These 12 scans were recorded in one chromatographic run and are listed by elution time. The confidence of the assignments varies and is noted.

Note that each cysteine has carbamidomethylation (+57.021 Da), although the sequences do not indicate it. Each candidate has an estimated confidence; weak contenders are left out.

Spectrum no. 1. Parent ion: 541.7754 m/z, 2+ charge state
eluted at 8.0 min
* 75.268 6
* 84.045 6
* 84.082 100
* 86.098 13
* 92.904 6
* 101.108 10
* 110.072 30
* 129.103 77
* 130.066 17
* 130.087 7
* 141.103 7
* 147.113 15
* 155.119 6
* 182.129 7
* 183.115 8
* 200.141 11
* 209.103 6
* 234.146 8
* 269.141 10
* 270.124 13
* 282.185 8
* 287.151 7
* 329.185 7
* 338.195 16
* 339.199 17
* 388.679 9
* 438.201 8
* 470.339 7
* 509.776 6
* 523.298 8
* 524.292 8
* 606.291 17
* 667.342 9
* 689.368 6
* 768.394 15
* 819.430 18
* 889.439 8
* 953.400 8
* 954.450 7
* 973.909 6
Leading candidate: KAEFPAGM[+15.9949]SK picked at isotope +1
Probability correct: 99%
Theoretical neutral mass: 1080.5274 Da
Observed mass: 1081.536 Da (M+1 peak)
Residues the ladder does not order: K1-A2, G7-M8
Fragment annotation:
Imm-K-NH3 84.082
y1-H2O+ 129.103
y6+ 606.291
y1+ 147.113
b2+ 200.141
a1+ 101.108
y4+ 438.201
y9-CH4SO+ 889.439
b2-NH3+ 183.115
y2+ 234.146
b3+ 329.185
b2-H2O+ 182.129
y1-NH3+ 130.087
b5++ 287.151
y7-CH4SO+ 689.368
Imm-E-H2O 84.045

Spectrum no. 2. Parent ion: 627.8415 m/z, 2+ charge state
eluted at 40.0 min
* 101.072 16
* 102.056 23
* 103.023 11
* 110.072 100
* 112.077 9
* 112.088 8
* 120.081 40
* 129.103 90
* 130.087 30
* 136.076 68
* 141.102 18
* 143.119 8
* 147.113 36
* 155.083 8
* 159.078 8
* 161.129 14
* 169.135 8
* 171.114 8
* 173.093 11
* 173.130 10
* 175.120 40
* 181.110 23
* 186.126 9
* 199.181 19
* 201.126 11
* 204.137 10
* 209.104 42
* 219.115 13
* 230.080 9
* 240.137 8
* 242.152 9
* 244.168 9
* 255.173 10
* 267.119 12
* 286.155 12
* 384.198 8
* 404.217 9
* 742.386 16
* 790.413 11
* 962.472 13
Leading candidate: no confident match
Observed mass: 1253.668 Da

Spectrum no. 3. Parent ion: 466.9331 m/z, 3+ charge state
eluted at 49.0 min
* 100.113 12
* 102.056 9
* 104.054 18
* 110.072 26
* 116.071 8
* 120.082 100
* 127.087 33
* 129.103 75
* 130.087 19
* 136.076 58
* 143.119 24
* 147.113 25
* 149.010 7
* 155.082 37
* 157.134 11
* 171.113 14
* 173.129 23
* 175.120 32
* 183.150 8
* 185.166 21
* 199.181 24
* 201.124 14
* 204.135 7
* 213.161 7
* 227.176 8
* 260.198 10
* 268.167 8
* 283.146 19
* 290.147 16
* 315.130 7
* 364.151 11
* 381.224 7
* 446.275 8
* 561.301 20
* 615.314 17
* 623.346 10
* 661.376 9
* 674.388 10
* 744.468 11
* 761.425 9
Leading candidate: GPILVNMIN[+0.9840]NKGK
Probability correct: 95%
Theoretical neutral mass: 1397.7701 Da
Observed mass: 1397.777 Da
Residues the ladder does not order: G1-P2, L4-M7, N10-K11
Fragment annotation:
y1-H2O+ 129.103
b2+ 155.082
a2+ 127.087
y1+ 147.113
y5+ 561.301
y1-NH3+ 130.087
Imm-M 104.054
y6+ 674.388
y4+ 446.275
b3+ 268.167
y2+ 204.135

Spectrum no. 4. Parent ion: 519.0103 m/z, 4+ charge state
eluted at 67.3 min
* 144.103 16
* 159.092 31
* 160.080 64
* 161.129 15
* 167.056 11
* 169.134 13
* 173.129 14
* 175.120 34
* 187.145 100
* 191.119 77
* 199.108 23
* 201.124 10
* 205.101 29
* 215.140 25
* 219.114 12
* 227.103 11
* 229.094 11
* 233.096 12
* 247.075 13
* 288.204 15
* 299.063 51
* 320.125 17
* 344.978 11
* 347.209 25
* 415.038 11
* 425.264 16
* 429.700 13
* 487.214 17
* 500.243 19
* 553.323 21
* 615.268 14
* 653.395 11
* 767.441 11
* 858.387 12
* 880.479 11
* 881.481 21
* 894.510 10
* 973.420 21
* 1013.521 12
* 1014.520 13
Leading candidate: TLIDTIN[+0.9840]NTVNEKDMHGR picked at isotope +1
Probability correct: 15%
Competing matches: TLIDTINN[+0.9840]TVNEKDMHGR picked at isotope +1 [15%]; TLIDTINNTVN[+0.9840]EKDMHGR picked at isotope +1 [10%]
Observed mass: 2072.012 Da (M+1 peak)
Fragment annotation for the first candidate:
a2+ 187.145
y1+ 175.120
b2+ 215.140
y4+ 500.243
int NEKD 487.214
y5+ 615.268

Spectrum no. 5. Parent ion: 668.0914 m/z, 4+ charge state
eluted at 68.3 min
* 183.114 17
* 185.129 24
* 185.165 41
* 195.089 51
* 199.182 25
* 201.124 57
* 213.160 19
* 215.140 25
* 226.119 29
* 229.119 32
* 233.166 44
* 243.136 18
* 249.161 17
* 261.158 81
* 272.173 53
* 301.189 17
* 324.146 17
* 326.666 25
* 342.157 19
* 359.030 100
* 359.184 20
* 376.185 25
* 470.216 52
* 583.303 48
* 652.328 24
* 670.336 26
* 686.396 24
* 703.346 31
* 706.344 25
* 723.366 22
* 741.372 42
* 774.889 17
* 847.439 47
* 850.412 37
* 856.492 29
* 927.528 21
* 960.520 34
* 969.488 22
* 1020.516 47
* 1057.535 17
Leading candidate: HGFQLSALDAKNEHVGLFNNVDNK picked at isotope +2
Probability correct: 99%
Theoretical neutral mass: 2666.3201 Da
Observed mass: 2668.336 Da (M+2 peak)
Residues the ladder does not order: H1-G2, L8-D9, A10-H14, G16-L17, N19-V21, N23-K24
Fragment annotation:
y2+ 261.158
int LS 201.124
b4+ 470.216
b2+ 195.089
b5+ 583.303
y9+ 1020.516
b7+ 741.372
y7+ 850.412
int LD 229.119
y6+ 703.346
b6+ 670.336
b6-H2O++ 326.666
y3+ 376.185
b6-H2O+ 652.328
int AL 185.129
b7-H2O+ 723.366
b9+ 969.488
b3+ 342.157
b3-H2O+ 324.146
b14++ 774.889
int LS-H2O 183.114

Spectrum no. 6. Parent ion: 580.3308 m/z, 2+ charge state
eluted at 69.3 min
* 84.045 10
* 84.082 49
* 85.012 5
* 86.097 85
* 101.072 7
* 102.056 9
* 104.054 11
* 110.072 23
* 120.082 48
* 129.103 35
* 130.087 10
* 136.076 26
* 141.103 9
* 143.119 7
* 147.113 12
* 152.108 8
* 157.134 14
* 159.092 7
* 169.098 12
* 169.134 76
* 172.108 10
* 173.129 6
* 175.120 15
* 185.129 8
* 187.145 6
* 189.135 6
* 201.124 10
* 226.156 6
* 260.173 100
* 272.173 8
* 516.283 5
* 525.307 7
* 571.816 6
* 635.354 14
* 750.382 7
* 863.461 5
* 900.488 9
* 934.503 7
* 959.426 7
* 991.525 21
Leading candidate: none found
Observed mass: 1158.647 Da

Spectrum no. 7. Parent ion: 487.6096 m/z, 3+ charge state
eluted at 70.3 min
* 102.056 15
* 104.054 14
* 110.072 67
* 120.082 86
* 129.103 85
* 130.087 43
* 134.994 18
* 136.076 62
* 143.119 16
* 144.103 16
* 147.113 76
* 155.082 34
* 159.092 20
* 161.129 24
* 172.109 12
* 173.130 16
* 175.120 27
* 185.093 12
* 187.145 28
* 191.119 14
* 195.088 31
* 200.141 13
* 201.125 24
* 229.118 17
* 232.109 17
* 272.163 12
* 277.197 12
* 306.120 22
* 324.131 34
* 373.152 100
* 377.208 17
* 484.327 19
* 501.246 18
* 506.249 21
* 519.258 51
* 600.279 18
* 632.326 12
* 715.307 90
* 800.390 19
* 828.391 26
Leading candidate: TLRLPFNIESE[+14.0157]K
Probability correct: 40%
Observed mass: 1459.807 Da
Fragment annotation:
Imm-F 120.082
y1-H2O+ 129.103
y1+ 147.113
y1-NH3+ 130.087
a2+ 187.145
y4+ 506.249
b4+ 484.327
y3+ 377.208
Imm-E 102.056
y2-H2O+ 272.163

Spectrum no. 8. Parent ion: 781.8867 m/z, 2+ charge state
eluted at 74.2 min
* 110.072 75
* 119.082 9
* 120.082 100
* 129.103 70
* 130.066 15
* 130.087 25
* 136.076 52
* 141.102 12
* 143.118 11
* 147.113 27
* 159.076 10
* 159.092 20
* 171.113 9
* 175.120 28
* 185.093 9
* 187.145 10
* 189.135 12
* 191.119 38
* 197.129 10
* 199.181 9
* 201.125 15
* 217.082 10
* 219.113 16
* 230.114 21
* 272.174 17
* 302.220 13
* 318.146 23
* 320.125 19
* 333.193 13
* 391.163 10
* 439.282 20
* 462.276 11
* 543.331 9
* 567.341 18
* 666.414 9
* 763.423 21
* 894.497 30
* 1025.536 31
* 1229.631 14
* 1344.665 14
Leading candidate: AFDGFMNNVQHLR[+14.0157]
Probability correct: 85%
Theoretical neutral mass: 1561.7460 Da
Observed mass: 1561.759 Da
Residues the ladder does not order: A1-F2
Fragment annotation:
Imm-F 120.082
Imm-H 110.072
a2+ 191.119
y8+ 1025.536
y7+ 894.497
y6-NH3+ 763.423
y3+ 439.282
int FDG 320.125
y4+ 567.341
b2+ 219.113
y10+ 1229.631
y11+ 1344.665
y2+ 302.220
y1+ 189.135
b4+ 391.163
y5+ 666.414

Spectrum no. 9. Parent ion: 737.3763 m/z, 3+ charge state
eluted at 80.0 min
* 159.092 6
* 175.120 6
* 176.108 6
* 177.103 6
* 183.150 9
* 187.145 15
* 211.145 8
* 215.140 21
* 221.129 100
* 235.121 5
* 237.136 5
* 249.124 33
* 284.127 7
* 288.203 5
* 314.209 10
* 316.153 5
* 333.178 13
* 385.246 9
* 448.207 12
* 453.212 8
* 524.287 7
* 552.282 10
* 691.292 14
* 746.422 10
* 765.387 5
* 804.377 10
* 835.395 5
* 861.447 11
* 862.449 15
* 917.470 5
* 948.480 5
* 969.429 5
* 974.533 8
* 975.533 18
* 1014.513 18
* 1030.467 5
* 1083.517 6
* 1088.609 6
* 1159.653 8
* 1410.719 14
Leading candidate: TFVSEVHPADIPLINEN[+0.9840]GEK
Probability correct: 90%
Theoretical neutral mass: 2209.0903 Da
Observed mass: 2209.107 Da
Residues the ladder does not order: T1-F2, V3-H7, P8-D10, N15-E16, G18-K20
Fragment annotation:
a2+ 221.129
b2+ 249.124
y9+ 1014.513
y6+ 691.292
y13+ 1410.719
y3+ 333.178
y4+ 448.207
y7+ 804.377
int IP-CO 183.150
int SEVH 453.212
int IP 211.145
int PAD 284.127
b10+ 1083.517
int VH 237.136
y14-H2O++ 765.387
y8+ 917.470
y3-NH3+ 316.153
int HP 235.121

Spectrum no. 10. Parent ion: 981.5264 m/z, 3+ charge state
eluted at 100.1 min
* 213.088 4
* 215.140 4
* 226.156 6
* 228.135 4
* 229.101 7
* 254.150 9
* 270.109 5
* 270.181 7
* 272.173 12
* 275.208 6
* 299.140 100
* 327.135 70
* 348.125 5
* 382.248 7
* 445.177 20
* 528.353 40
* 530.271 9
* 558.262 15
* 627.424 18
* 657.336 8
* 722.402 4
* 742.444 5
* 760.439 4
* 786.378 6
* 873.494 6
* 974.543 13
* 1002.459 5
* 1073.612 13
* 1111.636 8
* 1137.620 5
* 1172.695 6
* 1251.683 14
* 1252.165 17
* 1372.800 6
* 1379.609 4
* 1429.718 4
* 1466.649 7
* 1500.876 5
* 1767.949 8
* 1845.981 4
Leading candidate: YYIPMTDIVETDKSLVVTMDVPGVKK picked at isotope +1
Probability correct: 99%
Theoretical neutral mass: 2940.5228 Da
Observed mass: 2941.557 Da (M+1 peak)
Residues the ladder does not order: P4-M5, T6-V9, E10-D12, S14-L15, P22-V24
Fragment annotation:
a2+ 299.140
b2+ 327.135
y5+ 528.353
int PMTD 445.177
y6+ 627.424
int PMTDI 558.262
y23++ 1251.683
y9+ 974.543
y10+ 1073.612
int VPG 254.150
int PMTDIV 657.336
int PGVK 382.248
int PM 229.101
y13+ 1372.800
y2+ 275.208
y8+ 873.494
y11+ 1172.695
y7+ 742.444
y14+ 1500.876
y21++ 1137.620
int MTD 348.125
y17+ 1845.981

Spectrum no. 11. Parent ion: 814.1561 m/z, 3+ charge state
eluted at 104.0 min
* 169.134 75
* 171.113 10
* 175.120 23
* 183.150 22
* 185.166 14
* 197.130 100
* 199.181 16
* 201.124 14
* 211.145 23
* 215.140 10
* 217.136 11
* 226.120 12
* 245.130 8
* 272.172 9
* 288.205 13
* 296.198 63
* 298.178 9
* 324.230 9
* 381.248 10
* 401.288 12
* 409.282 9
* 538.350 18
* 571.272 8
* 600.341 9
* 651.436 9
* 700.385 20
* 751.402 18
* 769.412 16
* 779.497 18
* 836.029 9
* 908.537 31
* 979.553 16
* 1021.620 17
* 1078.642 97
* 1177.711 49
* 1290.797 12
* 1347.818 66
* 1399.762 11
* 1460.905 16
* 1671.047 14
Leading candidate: PVVISN[+0.9840]ASPLIGLVGIEQLHILR picked at isotope +1
Probability correct: 90%
Theoretical neutral mass: 2438.4261 Da
Observed mass: 2439.446 Da (M+1 peak)
Residues the ladder does not order: P1-V2, S5-S8, P9-L10
Fragment annotation:
b2+ 197.130
y9+ 1078.642
a2+ 169.134
y12+ 1347.818
b3+ 296.198
y10+ 1177.711
y7+ 908.537
int PL 211.145
y1+ 175.120
int PL-CO 183.150
y6+ 779.497
b8-H2O+ 751.402
y4+ 538.350
y8+ 1021.620
b10+ 979.553
y13+ 1460.905
b8+ 769.412
y15+ 1671.047
int IS 201.124
y2+ 288.205
y3+ 401.288
y11+ 1290.797
int IG 171.113
int PLI 324.230
y5+ 651.436
int SPL 298.178
y15++ 836.029
b4+ 409.282

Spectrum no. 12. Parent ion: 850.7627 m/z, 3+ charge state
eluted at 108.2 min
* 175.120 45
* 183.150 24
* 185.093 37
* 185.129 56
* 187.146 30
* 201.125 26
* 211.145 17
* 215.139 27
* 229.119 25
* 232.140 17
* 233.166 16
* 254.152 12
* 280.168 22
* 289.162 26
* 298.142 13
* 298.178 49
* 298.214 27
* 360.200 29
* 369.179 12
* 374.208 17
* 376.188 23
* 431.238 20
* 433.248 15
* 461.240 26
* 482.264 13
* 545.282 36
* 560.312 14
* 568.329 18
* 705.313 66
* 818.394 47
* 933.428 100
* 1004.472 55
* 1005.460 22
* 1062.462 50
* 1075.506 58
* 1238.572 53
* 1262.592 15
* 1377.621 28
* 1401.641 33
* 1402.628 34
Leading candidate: AIIFDLDGTLIDSLEDLCNAANR picked at isotope +1
Probability correct: 99%
Theoretical neutral mass: 2548.2479 Da
Observed mass: 2549.266 Da (M+1 peak)
Residues the ladder does not order: A1-I2, F4-D5, L6-I11, S13-L14
Fragment annotation:
y8+ 933.428
y6+ 705.313
b2+ 185.129
y9+ 1062.462
y7+ 818.394
y1+ 175.120
y5+ 545.282
int TL-CO 187.146
y3+ 360.200
y12+ 1377.621
int TL 215.139
b3+ 298.214
int SL 201.125
y2+ 289.162
int DL 229.119
int IFD 376.188
y4+ 431.238
y11+ 1262.592
b5+ 560.312

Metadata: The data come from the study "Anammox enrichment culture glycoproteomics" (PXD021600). Species in the dataset: Candidatus Kuenenia stuttgartensis and Candidatus Brocadia sapporoensis. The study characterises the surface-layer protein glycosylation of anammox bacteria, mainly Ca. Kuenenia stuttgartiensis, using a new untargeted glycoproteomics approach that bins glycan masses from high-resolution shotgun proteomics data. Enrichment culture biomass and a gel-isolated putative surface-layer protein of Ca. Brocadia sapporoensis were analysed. Sample conditions: material: enrichment culture biomass. Proteolysis was carried out with trypsin. Which instrument and fragmentation? Q Exactive and HCD.